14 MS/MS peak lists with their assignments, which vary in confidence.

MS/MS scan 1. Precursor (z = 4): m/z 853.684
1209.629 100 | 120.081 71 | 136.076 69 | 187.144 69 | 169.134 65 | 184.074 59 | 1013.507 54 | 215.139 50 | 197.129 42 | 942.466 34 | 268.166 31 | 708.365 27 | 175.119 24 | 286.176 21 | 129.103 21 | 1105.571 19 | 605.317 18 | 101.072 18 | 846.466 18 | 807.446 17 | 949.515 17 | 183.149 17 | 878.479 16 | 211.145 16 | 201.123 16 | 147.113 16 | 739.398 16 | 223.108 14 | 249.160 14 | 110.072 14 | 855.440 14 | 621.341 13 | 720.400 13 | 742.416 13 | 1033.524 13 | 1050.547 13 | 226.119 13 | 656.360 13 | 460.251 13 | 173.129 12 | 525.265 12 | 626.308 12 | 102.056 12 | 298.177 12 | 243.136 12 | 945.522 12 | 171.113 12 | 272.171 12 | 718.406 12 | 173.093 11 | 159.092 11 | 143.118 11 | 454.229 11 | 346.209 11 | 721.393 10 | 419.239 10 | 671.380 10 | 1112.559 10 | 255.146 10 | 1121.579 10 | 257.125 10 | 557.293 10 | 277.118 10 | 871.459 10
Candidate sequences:
* TLAADATLFELAQQLESENGVPVASFSTTFPR isolated at M+1 (55%)
* TLAADATLFELAQQLESEN[Deamidated]GVPVASFSTTFPR (30%)
* none of these (15%)
Fragment ions (first sequence):
101.072	imm(Q)
102.056	imm(E)
120.081	imm(F)
143.118	internal-VA-28
171.113	internal-VA
173.093	internal-AT
175.119	y1
187.144	a2
197.129	b2-18
215.139	b2
243.136	internal-EL
255.146	y2-17
257.125	internal-QQ
268.166	b3-18
272.171	y2
277.118	internal-FE
286.176	b3
419.239	y3
454.229	b5-18
525.265	b6-18
605.317	y11^2
621.341	y5
626.308	b7-18
708.365	y6
739.398	b8-18
855.440	y7
942.466	y8
1013.507	y9
1033.524	b10
1112.559	y10
1209.629	y11

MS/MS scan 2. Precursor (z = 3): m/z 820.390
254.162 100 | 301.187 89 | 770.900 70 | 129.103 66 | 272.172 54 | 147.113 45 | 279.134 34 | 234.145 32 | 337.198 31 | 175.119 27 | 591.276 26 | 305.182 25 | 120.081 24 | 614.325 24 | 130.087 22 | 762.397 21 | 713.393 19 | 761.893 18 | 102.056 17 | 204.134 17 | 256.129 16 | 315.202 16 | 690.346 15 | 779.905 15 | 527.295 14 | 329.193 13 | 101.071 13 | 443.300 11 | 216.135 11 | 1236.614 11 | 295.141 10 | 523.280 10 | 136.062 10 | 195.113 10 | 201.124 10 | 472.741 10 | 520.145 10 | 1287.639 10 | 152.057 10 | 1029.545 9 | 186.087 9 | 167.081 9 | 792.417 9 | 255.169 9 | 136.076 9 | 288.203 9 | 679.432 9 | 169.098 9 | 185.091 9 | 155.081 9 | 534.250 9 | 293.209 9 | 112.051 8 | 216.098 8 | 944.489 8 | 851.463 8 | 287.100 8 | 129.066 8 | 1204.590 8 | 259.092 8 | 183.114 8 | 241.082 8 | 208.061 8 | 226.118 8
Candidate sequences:
* AT[Phospho]QVNARLS[Phospho]IGSASDIVSPTPGR isolated at M+2 (25%)
* AT[Phospho]QVNARLSIGSAS[Phospho]DIVSPTPGR isolated at M+2 (20%)
* ATQVNARLS[Phospho]IGSAS[Phospho]DIVSPTPGR isolated at M+2 (15%)
* AT[Phospho]QVNARLSIGS[Phospho]ASDIVSPTPGR isolated at M+2 (10%)
* none of these (30%)
Fragment ions (first sequence):
101.071	imm(Q)
155.081	b2-98
175.119	y1
329.193	y3
527.295	y5
614.325	y6
713.393	y7

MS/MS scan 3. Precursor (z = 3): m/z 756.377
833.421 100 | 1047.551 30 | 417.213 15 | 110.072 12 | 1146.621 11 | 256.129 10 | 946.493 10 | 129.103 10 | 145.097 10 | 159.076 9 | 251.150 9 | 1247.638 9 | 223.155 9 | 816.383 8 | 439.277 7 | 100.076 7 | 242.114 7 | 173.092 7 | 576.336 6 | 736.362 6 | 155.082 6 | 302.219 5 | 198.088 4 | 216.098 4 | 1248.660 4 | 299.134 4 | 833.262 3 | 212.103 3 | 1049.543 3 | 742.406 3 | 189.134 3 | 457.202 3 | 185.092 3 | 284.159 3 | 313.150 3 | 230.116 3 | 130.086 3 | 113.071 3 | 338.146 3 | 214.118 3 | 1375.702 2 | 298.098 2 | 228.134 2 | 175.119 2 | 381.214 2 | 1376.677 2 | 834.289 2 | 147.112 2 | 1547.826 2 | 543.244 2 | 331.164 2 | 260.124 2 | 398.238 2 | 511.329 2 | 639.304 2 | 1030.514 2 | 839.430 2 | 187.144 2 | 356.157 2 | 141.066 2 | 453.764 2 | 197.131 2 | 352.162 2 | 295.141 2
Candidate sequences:
* ATTGTGTGSASQTVTIPC[Carbamidomethyl]HHIR[Methyl] (85%)
* none of these (15%)
Monoisotopic mass: 2266.1124 Da
Explained intensity: 74%
Fragment ions:
110.072	imm(H)
141.066	internal-TG-18
145.097	a2
155.082	b2-18
159.076	internal-TG
173.092	b2
189.134	y1
198.088	internal-SQ-18
216.098	internal-SQ
223.155	internal-HI-28
242.114	internal-TTG-18
251.150	internal-HI
256.129	b3-18
260.124	internal-TTG
298.098	internal-C[Carbamidomethyl]H
302.219	y2
313.150	b4-18
331.164	b4
417.213	y6^2
439.277	y3
576.336	y4
736.362	y5
816.383	y6-17
833.421	y6
839.430	y15^2
946.493	y7
1030.514	y8-17
1047.551	y8
1146.621	y9

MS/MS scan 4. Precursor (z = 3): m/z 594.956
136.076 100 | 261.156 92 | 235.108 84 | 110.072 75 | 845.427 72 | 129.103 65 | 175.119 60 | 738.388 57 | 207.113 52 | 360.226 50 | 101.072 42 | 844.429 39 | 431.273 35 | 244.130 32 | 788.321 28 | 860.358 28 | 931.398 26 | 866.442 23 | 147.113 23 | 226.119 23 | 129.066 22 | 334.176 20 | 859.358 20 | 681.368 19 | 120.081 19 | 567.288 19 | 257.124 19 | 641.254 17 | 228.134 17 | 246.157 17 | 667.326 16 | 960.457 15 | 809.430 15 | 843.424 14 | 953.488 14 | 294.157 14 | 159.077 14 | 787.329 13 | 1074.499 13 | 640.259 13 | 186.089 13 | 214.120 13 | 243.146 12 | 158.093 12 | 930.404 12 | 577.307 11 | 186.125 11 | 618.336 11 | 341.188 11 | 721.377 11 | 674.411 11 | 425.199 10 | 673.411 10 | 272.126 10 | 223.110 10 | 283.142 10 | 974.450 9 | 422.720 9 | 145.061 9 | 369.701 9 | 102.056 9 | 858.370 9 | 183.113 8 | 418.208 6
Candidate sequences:
* VGHMLEYSGAGSYAGKR (99%)
Monoisotopic mass: 1781.8519 Da
Explained intensity: 37%
Peptide ends: one end was not made by the enzyme
Fragment ions:
102.056	imm(E)
110.072	imm(H)
129.103	a2
136.076	imm(Y)
158.093	y1-17
175.119	y1
186.089	internal-GAG
294.157	b3
341.188	y6^2
369.701	y7^2
425.199	b4
431.273	y4
577.307	y5-17
667.326	b6
681.368	y6
721.377	y7-17
738.388	y7
809.430	y8
866.442	y9
953.488	y10
974.450	b9

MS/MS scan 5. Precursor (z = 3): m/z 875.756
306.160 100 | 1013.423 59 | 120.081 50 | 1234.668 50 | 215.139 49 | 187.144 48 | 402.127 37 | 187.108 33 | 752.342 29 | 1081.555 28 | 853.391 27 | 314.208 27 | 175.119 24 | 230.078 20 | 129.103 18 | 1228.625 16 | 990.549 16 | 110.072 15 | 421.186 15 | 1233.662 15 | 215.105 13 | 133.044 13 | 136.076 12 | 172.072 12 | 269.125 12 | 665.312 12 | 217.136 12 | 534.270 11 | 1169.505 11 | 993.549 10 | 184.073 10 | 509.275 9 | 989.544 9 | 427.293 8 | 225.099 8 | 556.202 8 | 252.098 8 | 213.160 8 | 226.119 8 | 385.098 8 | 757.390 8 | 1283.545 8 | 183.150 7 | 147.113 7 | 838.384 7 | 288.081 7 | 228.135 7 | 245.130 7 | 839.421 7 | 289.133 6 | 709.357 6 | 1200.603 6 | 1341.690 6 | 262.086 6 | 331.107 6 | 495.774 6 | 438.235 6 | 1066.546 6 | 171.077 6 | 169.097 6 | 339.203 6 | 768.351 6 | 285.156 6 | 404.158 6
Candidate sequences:
* TLVLVSHSEDFLNGVC[Carbamidomethyl]TSMIDMR isolated at M+1 (90%)
* TLVLVSHSEDFLN[Deamidated]GVC[Carbamidomethyl]TSMIDMR (10%)
Monoisotopic mass: 2623.2444 Da
Explained intensity: 65%
Fragment ions (first sequence):
110.072	imm(H)
120.081	imm(F)
133.044	imm(C(cam))
169.097	internal-VS-18
172.072	internal-NG
175.119	y1
187.108	internal-VS
187.144	a2
213.160	internal-LV
215.139	b2
217.136	internal-MI-28
225.099	internal-SH
228.135	internal-LN
245.130	internal-MI
262.086	internal-C[Carbamidomethyl]T
285.156	internal-LNG
289.133	y2-17
306.160	y2
314.208	b3
404.158	y3-17
421.186	y3
427.293	b4
534.270	y4
665.312	y5
752.342	y6
853.391	y7
1013.423	y8
1081.555	b10
1169.505	y10
1228.625	b11
1283.545	y11

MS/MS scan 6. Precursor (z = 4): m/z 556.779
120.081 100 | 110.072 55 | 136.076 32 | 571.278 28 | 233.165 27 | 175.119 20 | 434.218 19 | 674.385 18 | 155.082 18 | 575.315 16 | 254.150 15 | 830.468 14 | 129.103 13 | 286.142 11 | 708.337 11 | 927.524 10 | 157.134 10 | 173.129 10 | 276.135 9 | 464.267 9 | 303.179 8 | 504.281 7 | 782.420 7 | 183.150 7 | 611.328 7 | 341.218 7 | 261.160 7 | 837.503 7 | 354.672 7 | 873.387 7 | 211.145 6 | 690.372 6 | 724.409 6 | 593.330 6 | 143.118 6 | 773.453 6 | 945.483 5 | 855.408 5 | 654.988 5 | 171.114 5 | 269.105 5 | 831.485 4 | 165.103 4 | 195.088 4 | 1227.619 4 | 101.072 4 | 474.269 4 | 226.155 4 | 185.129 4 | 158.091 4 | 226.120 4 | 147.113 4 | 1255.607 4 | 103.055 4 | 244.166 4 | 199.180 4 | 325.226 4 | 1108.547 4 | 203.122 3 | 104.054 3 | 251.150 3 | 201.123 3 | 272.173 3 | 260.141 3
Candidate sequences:
* FLTGIRPQEYYFHHMAGR isolated at M+1 (90%)
Monoisotopic mass: 2222.0844 Da
Explained intensity: 55%
Fragment ions:
101.072	imm(Q)
104.054	imm(M)
110.072	imm(H)
120.081	imm(F)
136.076	imm(Y)
143.118	internal-GI-28
158.091	y1-17
171.114	internal-GI
175.119	y1
226.120	internal-PQ
233.165	a2
261.160	b2
269.105	internal-HM
286.142	y5^2
303.179	y3
354.672	y6^2
434.218	y4
571.278	y5
654.988	y16^3
708.337	y6
855.408	y7

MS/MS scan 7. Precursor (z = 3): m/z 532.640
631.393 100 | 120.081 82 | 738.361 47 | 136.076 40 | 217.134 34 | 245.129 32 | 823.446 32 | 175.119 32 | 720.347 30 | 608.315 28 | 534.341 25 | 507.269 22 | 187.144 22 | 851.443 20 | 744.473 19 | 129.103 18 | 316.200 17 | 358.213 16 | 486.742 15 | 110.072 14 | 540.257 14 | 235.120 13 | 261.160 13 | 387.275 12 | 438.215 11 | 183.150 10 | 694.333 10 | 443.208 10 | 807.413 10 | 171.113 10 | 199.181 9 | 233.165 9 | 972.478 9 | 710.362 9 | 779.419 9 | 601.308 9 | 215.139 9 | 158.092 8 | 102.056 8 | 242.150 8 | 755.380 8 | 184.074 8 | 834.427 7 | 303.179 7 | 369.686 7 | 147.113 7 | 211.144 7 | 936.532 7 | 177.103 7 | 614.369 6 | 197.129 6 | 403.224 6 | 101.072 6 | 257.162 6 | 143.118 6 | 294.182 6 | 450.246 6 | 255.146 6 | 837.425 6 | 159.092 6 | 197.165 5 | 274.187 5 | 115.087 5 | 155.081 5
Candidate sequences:
* GRYYPTILPFLVR isolated at M+1 (99%)
Monoisotopic mass: 1593.9031 Da
Explained intensity: 67%
Fragment ions:
120.081	imm(F)
136.076	imm(Y)
158.092	y1-17
175.119	y1
183.150	internal-LP-28
187.144	internal-TI-28
197.129	internal-TI-18
211.144	internal-LP
215.139	internal-TI
217.134	internal-PF-28
233.165	internal-FL-28
245.129	internal-PF
257.162	y2-17
261.160	internal-FL
274.187	y2
316.200	y5^2
358.213	internal-LPF
369.686	b6^2
387.275	y3
534.341	y4
540.257	b4
614.369	y5-17
631.393	y5
710.362	a6
720.347	b6-18
738.361	b6
744.473	y6
823.446	a7
851.443	b7

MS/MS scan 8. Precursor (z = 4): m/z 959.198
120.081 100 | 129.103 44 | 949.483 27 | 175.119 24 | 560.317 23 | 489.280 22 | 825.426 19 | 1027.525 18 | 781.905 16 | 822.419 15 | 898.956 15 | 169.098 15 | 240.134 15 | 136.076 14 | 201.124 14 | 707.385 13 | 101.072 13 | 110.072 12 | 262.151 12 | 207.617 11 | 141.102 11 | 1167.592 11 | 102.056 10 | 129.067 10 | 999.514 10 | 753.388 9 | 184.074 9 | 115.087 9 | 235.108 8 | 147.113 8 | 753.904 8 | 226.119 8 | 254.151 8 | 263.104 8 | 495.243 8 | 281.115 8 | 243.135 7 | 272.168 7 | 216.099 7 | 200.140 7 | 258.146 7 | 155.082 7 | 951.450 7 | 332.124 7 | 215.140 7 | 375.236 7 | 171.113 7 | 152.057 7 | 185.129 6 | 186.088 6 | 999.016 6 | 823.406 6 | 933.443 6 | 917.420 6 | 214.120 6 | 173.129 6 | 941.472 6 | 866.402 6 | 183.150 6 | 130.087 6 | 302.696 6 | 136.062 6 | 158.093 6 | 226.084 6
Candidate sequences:
* SSS[Phospho]FDFGRPGSSASSGALGVTFSGPGALPRPNHASSSSK isolated at M+2 (15%)
* SSSFDFGRPGS[Phospho]SASSGALGVTFSGPGALPRPNHASSSSK isolated at M+2 (15%)
* SS[Phospho]SFDFGRPGSSASSGALGVTFSGPGALPRPNHASSSSK isolated at M+2 (15%)
* SSSFDFGRPGSS[Phospho]ASSGALGVTFSGPGALPRPNHASSSSK isolated at M+2 (15%)
* none of these (40%)
Fragment ions (first sequence):
110.072	imm(H)
120.081	imm(F)
129.103	y1-18
130.087	y1-17
147.113	y1
216.099	internal-SGA
226.119	internal-PGA
240.134	internal-GVT-18
258.146	internal-GVT
495.243	y5
753.388	y15^2
781.905	y16^2
825.426	y17^2
898.956	y18^2
949.483	y19^2
999.016	y20^2
999.514	y20^2 iso1
1027.525	y21^2
1167.592	y11

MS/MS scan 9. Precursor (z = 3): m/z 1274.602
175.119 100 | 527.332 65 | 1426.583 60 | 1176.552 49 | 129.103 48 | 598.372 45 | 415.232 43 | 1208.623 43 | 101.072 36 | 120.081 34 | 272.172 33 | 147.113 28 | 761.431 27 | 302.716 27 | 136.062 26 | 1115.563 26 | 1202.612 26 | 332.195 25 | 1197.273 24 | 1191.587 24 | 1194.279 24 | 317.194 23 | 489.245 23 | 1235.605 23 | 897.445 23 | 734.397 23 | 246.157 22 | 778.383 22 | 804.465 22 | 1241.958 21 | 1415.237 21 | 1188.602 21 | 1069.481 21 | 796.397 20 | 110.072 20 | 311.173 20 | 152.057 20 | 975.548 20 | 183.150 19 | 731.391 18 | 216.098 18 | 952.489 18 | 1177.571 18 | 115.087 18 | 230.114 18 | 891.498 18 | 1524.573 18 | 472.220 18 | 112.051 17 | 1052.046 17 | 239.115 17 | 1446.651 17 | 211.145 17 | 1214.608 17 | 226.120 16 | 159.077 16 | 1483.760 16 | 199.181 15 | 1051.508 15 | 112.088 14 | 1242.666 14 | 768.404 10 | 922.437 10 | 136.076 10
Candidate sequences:
* LSQQTTHTQQQIQAQGQSYS[Phospho]RPTS[Phospho]TLYAPIAAR isolated at M+2 (20%)
* LSQQTTHTQQQIQAQGQS[Phospho]YSRPTS[Phospho]TLYAPIAAR isolated at M+2 (20%)
* LSQQTTHTQQQIQAQGQSYSRPT[Phospho]S[Phospho]TLYAPIAAR isolated at M+2 (5%)
* none of these (55%)
Fragment ions (first sequence):
101.072	imm(Q)
110.072	imm(H)
112.088	imm(R-17)
136.076	imm(Y)
175.119	y1
246.157	y2
311.173	b3-18
317.194	y3
527.332	y5
598.372	y6
761.431	y7
768.404	a7
778.383	b7-18
796.397	b7
897.445	b8
1191.587	b21-98^2

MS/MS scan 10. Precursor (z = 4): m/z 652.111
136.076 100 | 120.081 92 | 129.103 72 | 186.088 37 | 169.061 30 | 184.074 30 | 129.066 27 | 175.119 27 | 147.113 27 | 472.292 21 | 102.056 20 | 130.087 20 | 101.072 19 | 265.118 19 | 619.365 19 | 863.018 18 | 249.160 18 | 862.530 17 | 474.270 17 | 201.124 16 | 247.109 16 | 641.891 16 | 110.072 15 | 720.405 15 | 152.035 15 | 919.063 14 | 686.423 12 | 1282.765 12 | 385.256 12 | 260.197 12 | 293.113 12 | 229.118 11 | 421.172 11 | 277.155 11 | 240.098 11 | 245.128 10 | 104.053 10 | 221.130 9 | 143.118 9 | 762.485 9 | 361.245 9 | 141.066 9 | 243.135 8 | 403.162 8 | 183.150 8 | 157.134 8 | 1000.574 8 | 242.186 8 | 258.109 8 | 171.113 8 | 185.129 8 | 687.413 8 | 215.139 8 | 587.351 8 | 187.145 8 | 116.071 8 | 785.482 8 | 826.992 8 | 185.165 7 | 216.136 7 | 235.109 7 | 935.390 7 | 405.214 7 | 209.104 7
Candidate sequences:
* GQYEQYLAELKPLRE[Methyl]ELGITLK (15%)
* GQYEQYLAELKPLREE[Methyl]LGITLK (15%)
* GQYEQYLAELKPLR[Methyl]EELGITLK (10%)
* none of these (60%)
Fragment ions (first sequence):
101.072	imm(Q)
102.056	imm(E)
129.103	y1-18
130.087	y1-17
136.076	imm(Y)
147.113	y1
169.061	b2-17
186.088	b2
242.186	y2-18
260.197	y2
361.245	y3
403.162	internal-QYE-18
405.214	internal-QYL
421.172	internal-QYE
641.891	y11^2
762.485	y13^2
826.992	y14^2
862.530	y15^2
919.063	y16^2
1282.765	y11

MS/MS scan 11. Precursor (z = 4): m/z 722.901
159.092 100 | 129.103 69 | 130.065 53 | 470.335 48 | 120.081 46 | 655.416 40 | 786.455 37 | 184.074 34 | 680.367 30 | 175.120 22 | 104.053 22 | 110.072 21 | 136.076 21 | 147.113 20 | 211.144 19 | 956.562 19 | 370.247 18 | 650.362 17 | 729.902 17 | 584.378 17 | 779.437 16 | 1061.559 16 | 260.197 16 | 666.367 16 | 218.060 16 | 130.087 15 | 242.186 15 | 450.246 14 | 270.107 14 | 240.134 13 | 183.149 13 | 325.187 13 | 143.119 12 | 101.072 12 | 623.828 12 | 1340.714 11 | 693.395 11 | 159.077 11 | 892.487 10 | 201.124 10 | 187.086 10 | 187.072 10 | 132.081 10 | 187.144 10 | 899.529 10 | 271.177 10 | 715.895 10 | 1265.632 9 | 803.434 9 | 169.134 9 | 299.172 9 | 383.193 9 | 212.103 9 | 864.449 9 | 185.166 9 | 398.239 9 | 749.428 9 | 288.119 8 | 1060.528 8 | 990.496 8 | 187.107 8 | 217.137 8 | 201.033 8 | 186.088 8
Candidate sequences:
* IKQYGDKEVGAGLVVWSTGLMANPLIK isolated at M+1 (99%)
Monoisotopic mass: 2886.5677 Da
Explained intensity: 56%
Fragment ions:
101.072	imm(Q)
104.053	imm(M)
129.103	y1-18
130.087	y1-17
136.076	imm(Y)
147.113	y1
159.077	internal-TG
159.092	imm(W)
183.149	internal-PL-28
186.088	internal-AN
187.144	y3^2
211.144	internal-PL
212.103	internal-NP
242.186	b2
260.197	y2
299.172	internal-GAGL
325.187	internal-NPL
370.247	b3
470.335	y4
584.378	y5
623.828	b12^2
655.416	y6
680.367	b13^2
729.902	b14^2
779.437	b15^2
786.455	y7
956.562	y9
1061.559	b9

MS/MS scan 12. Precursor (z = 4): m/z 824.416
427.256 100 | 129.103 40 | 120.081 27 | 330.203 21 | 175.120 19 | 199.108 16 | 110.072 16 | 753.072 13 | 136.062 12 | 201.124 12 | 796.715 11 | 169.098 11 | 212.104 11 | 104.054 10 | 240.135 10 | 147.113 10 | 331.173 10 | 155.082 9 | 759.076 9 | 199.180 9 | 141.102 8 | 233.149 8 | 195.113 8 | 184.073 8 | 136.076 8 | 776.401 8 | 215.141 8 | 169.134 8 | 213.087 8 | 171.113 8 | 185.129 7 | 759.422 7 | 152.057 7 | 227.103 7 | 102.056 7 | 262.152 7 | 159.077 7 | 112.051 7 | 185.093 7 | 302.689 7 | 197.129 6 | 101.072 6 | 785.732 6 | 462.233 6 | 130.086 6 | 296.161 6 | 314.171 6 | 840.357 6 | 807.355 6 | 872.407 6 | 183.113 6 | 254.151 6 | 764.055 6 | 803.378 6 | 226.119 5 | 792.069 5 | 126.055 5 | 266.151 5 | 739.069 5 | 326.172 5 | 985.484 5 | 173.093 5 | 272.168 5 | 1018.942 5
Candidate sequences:
* KEQDNEKIAS[Phospho]PVDAHPPALTTTAISATPPTL isolated at M+1 (35%)
* KEQDNEKIASPVDAHPPALTTTAIS[Phospho]ATPPTL isolated at M+1 (5%)
* KEQDNEKIASPVDAHPPALTTTAISAT[Phospho]PPTL isolated at M+1 (5%)
* none of these (55%)
Fragment ions (first sequence):
101.072	imm(Q)
102.056	imm(E)
110.072	imm(H)
185.093	b3-17^2
215.141	y2-18
233.149	y2
240.135	b2-18
266.151	internal-PPA
296.161	internal-TPP
330.203	y3
427.256	y4
872.407	b7
985.484	b8

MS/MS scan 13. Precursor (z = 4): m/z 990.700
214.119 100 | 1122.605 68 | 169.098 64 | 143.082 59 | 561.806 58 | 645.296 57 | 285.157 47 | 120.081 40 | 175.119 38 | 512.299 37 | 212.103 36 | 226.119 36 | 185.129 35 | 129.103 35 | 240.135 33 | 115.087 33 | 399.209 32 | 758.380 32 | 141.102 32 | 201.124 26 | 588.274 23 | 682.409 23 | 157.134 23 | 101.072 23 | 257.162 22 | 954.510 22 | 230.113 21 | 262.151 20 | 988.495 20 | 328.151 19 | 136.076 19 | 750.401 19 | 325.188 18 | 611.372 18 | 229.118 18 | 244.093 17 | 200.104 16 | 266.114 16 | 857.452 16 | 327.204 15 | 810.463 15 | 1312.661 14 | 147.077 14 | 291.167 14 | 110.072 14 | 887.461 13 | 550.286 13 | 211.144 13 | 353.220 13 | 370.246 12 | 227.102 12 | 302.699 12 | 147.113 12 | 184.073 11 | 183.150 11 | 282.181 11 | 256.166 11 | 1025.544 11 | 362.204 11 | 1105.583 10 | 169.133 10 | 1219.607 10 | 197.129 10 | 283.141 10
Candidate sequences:
* AAAALSS[Phospho]LDSNREDESSAQVDQDAVQNAFHSLSTAGSK isolated at M+2 (25%)
* AAAALS[Phospho]SLDSNREDESSAQVDQDAVQNAFHSLSTAGSK isolated at M+2 (20%)
* AAAALSSLDS[Phospho]NREDESSAQVDQDAVQNAFHSLSTAGSK isolated at M+2 (15%)
* AAAALSSLDSNREDES[Phospho]SAQVDQDAVQNAFHSLSTAGSK isolated at M+2 (15%)
* none of these (25%)
Fragment ions (first sequence):
101.072	imm(Q)
110.072	imm(H)
115.087	a2
120.081	imm(F)
129.103	y1-18
143.082	b2
147.113	y1
212.103	internal-TAG-18
214.119	b3
230.113	internal-TAG
256.166	internal-AAL
257.162	a4
285.157	b4
291.167	y3
327.204	internal-AAAL
362.204	y4
550.286	y6
750.401	y8
887.461	y9
1219.607	y12

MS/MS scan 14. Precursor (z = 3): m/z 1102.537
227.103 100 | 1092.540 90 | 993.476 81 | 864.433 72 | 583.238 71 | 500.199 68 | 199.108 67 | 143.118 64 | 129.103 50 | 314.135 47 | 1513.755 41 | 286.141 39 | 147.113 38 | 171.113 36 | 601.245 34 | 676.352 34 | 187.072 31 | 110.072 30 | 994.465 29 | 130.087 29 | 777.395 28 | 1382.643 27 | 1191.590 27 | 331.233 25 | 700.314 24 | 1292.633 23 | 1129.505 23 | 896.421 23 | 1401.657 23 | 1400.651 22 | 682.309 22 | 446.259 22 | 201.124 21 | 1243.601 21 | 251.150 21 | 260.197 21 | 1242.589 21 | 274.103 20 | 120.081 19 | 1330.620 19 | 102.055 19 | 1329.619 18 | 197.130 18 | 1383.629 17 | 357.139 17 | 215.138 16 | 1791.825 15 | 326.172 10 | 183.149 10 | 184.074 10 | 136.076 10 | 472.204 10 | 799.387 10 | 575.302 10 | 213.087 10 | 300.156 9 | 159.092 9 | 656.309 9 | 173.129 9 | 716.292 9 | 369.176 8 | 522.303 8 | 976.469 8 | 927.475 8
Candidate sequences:
* AVDAETEYLHLSAIPESGETVVESTTEDALK isolated at M+1 (99%)
Monoisotopic mass: 3303.5882 Da
Explained intensity: 81%
Fragment ions:
102.055	imm(E)
110.072	imm(H)
129.103	y1-18
130.087	y1-17
136.076	imm(Y)
143.118	a2
147.113	y1
171.113	b2
173.129	internal-LS-28
187.072	internal-DA
199.108	internal-PE-28
201.124	internal-LS
227.103	internal-PE
251.150	internal-LH
260.197	y2
274.103	internal-ESG
286.141	b3
300.156	internal-DAL
314.135	internal-PES
331.233	y3
446.259	y4
500.199	internal-PESGE
575.302	y5
601.245	internal-PESGET
656.309	b12-18^2
676.352	y6
777.395	y7
864.433	y8
896.421	y17^2
993.476	y9
1092.540	y10
1129.505	b10
1191.590	y11
1242.589	b11
1243.601	b11 iso1
1292.633	y12
1329.619	b12
1330.620	b12 iso1
1382.643	b13-18
1400.651	b13
1401.657	y26-17^2
1513.755	b14
1791.825	y17

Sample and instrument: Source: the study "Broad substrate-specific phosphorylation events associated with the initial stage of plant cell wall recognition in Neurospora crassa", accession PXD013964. The sample originates from Neurospora crassa. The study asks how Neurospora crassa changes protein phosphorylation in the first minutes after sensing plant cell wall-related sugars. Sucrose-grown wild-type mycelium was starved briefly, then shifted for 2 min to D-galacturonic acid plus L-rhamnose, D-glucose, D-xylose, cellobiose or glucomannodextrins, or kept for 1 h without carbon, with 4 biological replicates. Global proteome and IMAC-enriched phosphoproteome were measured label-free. The sample was digested using trypsin. Acquired on Q Exactive.